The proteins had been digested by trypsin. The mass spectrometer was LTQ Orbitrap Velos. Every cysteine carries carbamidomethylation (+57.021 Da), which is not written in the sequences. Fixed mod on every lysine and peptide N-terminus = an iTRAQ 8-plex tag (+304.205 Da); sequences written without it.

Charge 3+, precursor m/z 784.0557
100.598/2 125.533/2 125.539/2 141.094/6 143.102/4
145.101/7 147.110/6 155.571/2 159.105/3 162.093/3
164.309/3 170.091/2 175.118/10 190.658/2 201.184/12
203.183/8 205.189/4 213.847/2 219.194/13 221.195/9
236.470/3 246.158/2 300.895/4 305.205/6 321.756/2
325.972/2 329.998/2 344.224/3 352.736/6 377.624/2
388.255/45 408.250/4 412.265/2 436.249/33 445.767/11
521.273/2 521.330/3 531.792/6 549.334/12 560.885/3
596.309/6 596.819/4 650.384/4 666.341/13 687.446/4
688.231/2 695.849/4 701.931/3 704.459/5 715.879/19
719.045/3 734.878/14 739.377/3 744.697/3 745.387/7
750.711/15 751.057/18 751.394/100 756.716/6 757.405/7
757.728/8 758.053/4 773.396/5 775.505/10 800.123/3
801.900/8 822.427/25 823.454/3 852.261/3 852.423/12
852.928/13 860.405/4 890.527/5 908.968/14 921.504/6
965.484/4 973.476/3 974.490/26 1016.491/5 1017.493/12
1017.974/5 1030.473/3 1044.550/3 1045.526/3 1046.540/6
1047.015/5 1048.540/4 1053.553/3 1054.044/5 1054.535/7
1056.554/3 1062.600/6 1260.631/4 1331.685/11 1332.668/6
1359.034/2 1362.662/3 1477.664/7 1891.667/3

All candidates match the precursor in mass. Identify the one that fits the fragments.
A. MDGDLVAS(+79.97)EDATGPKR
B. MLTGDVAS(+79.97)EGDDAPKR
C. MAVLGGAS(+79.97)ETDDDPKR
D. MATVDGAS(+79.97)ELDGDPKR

Best fit: B
Matched fragment ions of the b and y series: 4 for A, 14 for B, 4 for C and 5 for D.

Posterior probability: 99%
Fragment matches: y1 at 175.12; y3 at 704.46; y3²⁺ at 352.74; y4 at 775.51; y4²⁺ at 388.26; y5 at 890.53; y5²⁺ at 445.77; y7²⁺ at 531.79; y8²⁺ at 596.31; b1 at 436.25; b2 at 549.33; b3 at 650.38; b5 at 822.43; b6 at 921.50; y3-NH3 at 687.45; y3-NH3²⁺ at 344.22; y7-H2O at 1044.55; y9-H3PO4 at 1260.63; y10-H3PO4 at 1331.69; y10-H3PO4²⁺ at 666.34; y11-H3PO4²⁺ at 715.88; y12-H3PO4²⁺ at 773.40; y13-H3PO4²⁺ at 801.90; y14-H3PO4²⁺ at 852.42; y15-H3PO4²⁺ at 908.97; b11-H3PO4 at 1362.66; b12-H3PO4 at 1477.66; a1 at 408.25; a2 at 521.33; parent-H3PO4³⁺ at 751.39; y14-H3PO4²⁺ iso1 at 852.93